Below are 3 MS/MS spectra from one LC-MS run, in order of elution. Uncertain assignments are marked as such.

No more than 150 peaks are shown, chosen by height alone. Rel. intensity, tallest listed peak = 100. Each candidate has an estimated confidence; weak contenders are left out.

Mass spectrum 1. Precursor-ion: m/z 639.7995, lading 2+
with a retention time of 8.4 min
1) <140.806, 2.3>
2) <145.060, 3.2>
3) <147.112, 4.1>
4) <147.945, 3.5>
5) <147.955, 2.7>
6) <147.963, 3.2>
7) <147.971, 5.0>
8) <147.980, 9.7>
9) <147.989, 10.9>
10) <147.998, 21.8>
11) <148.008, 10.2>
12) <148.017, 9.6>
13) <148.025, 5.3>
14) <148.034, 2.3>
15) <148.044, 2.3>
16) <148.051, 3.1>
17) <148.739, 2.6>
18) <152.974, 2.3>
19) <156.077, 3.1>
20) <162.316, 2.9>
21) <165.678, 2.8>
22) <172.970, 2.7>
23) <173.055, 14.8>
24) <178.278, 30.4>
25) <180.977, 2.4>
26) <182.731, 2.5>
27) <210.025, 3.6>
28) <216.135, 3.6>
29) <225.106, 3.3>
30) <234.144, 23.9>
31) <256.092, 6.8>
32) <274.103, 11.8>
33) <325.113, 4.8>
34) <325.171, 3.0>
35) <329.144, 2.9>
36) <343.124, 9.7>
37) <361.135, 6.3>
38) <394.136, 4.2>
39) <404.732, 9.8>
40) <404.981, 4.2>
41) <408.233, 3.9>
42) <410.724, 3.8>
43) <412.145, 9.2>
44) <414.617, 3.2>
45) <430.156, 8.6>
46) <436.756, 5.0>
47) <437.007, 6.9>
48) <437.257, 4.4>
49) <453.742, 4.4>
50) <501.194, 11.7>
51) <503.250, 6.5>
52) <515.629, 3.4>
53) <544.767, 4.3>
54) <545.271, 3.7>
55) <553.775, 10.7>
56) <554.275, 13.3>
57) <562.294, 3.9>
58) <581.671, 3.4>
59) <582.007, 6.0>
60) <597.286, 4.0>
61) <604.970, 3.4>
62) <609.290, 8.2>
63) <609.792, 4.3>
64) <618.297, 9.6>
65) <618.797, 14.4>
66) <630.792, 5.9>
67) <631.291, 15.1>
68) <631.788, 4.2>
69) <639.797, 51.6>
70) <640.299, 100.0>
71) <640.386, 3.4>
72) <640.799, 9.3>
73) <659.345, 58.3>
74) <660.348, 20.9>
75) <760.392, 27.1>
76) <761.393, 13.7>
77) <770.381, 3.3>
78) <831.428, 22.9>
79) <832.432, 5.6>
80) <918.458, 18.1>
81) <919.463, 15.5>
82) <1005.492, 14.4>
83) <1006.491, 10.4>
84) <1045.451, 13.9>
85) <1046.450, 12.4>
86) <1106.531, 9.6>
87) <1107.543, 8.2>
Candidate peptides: {"(+43.01)-ETSSATPGRDSK": 0.90}
Modifications: carbamylation on the N-terminus; Order not shown by the fragments: G8-D10
Ions assigned: a1 145.060, y1 147.112, b1 173.055, y2-H2O 216.135, y2 234.144, b2-H2O 256.092, b2 274.103, b3-H2O 343.124, b3 361.135, b4-H2O 430.156, b5-H2O 501.194, y10 2+ 503.250, y11-H2O 2+ 544.767, y11-H2O 2+ isotope 545.271, y11 2+ 553.775, y11 2+ isotope 554.275, y5 562.294, p-H2O 2+ 630.792, p 2+ 639.797, y6 659.345, y6 isotope 660.348, y7 760.392, y7 isotope 761.393, y8 831.428, y8 isotope 832.432, y9 918.458, y9 isotope 919.463, y10 1005.492, y10 isotope 1006.491, b10 1045.451, b10 isotope 1046.450, y11 1106.531, y11 isotope 1107.543

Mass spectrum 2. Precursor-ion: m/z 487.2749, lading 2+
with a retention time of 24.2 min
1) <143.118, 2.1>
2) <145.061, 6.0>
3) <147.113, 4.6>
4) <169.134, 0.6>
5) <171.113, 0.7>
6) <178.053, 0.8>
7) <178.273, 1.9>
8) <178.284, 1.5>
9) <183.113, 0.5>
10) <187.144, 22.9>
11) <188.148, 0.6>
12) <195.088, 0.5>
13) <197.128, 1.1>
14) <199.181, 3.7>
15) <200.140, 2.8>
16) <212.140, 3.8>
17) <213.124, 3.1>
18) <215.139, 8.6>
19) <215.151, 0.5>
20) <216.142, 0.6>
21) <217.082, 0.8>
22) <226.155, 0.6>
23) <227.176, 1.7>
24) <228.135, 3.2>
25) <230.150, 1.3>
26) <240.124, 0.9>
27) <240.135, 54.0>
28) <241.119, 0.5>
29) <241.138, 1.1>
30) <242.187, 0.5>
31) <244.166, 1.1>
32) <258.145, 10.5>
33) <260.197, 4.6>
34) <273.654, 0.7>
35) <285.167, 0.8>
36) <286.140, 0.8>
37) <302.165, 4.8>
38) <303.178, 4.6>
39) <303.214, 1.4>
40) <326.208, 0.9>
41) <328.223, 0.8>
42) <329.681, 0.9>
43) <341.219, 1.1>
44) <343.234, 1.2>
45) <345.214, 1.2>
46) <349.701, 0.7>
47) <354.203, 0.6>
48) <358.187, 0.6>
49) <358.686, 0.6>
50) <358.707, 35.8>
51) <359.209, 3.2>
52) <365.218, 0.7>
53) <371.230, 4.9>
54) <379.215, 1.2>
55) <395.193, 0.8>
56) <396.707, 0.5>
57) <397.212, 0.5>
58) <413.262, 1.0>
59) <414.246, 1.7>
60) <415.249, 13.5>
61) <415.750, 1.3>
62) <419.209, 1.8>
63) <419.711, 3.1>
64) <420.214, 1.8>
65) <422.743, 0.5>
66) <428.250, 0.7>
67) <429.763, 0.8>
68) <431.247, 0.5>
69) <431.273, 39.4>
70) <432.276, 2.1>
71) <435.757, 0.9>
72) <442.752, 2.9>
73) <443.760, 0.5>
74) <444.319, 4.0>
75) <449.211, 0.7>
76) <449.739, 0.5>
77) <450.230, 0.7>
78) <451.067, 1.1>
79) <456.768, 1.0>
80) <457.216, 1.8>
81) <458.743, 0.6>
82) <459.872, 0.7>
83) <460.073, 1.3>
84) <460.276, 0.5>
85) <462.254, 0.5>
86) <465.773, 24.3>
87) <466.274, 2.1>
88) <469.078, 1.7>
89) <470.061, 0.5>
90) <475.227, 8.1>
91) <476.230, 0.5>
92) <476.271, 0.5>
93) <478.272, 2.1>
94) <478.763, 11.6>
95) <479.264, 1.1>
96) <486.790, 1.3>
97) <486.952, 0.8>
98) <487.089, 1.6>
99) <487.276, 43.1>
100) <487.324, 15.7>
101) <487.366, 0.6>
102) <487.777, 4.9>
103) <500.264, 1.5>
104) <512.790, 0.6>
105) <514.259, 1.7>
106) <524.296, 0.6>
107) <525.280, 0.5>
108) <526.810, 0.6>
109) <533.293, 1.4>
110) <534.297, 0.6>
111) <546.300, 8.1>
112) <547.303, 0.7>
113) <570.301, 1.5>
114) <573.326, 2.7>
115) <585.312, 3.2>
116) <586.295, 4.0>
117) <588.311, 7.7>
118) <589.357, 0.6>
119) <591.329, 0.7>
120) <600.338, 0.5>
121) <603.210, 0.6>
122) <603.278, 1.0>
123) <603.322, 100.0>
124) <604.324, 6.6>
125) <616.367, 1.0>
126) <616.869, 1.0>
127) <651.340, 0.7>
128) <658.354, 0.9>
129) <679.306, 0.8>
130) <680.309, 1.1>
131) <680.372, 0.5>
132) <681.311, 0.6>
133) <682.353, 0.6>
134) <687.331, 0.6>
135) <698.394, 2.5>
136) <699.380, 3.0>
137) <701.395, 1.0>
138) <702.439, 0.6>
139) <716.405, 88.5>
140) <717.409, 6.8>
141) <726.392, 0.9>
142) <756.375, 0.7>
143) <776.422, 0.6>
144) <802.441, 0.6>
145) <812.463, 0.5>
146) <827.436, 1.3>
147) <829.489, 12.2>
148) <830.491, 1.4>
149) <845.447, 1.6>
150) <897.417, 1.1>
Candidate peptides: {"(+43.01)-TILGDQRK": 0.90}
Modifications: carbamylation on the N-terminus; Protein: Disks large-associated protein 5 (DLGAP5, Q15398); Protein positions: 84-91; Species: Homo sapiens; Order not shown by the fragments: none
Ions assigned: int(LG-CO) 143.118, b1 145.061, y1 147.113, int(LG) 171.113, int(IL-CO) 199.181, int(IL) 227.176, a2 230.150, b2-H2O 240.135, b2-H2O isotope 241.138, b2 258.145, y4 2+ 273.654, int(QR) 285.167, int(LGD) 286.140, y5 2+ 302.165, y2 303.214, a3 343.234, y6-H2O 2+ 349.701, y6 2+ 358.707, y6 2+ isotope 359.209, b3 371.230, y3-H2O 413.262, y3-NH3 414.246, y7 2+ 415.249, y7 2+ isotope 415.750, b4 428.250, y3 431.273, y3 isotope 432.276, int(GDQR) 457.216, p-H2O 2+ 478.272, p-NH3 2+ 478.763, p-NH3 2+ isotope 479.264, p 2+ 487.276, p 2+ isotope 487.777, y4 546.300, y4 isotope 547.303, y5-H2O 585.312, y5-NH3 586.295, y5 603.322, y5 isotope 604.324, y6-H2O 698.394, y6-NH3 699.380, y6 716.405, y6 isotope 717.409, y7-NH3 812.463, b7 827.436, y7 829.489, y7 isotope 830.491

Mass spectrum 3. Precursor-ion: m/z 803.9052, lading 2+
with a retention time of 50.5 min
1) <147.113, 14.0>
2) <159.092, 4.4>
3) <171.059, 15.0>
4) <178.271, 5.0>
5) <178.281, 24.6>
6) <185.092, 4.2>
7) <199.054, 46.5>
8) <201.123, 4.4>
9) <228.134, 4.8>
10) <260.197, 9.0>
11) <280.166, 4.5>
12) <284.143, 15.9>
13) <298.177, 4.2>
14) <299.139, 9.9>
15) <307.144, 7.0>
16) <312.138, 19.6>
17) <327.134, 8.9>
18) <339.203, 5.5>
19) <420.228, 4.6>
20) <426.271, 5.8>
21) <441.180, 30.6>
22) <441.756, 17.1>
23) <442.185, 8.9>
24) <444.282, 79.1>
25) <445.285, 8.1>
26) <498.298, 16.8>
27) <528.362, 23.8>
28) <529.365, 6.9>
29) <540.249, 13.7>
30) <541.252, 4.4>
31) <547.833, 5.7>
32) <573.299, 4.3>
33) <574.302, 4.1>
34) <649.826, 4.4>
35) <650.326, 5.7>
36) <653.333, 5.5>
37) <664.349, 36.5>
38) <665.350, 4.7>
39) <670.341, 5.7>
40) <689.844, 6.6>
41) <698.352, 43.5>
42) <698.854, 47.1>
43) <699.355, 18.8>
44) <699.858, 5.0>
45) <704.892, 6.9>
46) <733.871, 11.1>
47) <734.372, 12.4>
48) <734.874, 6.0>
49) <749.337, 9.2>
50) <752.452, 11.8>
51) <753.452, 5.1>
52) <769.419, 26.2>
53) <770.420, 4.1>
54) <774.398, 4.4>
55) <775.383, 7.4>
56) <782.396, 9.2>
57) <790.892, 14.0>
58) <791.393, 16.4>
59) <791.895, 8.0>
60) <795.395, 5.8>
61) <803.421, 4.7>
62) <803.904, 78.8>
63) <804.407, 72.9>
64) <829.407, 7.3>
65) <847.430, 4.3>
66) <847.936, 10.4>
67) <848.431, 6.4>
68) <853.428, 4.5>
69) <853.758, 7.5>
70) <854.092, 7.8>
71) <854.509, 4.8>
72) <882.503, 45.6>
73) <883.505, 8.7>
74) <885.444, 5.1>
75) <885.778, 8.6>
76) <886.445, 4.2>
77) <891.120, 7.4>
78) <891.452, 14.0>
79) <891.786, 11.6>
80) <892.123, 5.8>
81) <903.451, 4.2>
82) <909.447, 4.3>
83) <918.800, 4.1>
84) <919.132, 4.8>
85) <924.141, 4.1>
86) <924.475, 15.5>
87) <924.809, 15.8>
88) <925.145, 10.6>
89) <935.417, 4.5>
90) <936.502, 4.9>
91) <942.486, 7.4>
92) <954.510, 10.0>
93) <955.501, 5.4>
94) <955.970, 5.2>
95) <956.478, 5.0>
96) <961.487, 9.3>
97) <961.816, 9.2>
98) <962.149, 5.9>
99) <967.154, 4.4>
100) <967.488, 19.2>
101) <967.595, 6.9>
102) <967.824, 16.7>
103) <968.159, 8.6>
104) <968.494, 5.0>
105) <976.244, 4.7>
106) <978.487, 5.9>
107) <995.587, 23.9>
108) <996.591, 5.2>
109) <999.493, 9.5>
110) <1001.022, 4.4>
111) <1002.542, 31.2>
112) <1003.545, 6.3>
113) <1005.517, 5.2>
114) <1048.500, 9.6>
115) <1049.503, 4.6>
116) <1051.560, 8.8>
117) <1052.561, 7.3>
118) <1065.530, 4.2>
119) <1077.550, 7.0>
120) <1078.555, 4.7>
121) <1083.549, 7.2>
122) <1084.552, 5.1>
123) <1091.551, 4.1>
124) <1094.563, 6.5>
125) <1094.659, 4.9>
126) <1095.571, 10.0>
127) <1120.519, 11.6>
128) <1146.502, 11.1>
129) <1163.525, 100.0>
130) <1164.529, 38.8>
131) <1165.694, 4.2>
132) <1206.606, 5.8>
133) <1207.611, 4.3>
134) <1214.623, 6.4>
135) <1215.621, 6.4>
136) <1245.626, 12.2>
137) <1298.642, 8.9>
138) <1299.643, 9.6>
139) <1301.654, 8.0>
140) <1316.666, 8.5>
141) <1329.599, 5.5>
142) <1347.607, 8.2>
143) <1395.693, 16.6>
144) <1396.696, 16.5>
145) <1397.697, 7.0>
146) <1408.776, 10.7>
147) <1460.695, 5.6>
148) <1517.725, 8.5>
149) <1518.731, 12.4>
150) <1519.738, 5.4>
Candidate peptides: unidentified

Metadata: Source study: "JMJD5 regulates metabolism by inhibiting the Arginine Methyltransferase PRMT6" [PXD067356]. The study's record names Homo sapiens and Mus musculus. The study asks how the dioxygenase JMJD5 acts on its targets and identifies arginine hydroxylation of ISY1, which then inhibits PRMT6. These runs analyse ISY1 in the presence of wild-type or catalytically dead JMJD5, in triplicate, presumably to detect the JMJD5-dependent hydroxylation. Experimental condition: genotype: JMJD5 catalytically dead mutant. Proteins were proteolysed with trypsin. The spectra come from Orbitrap Fusion Lumos, and fragmentation was by HCD.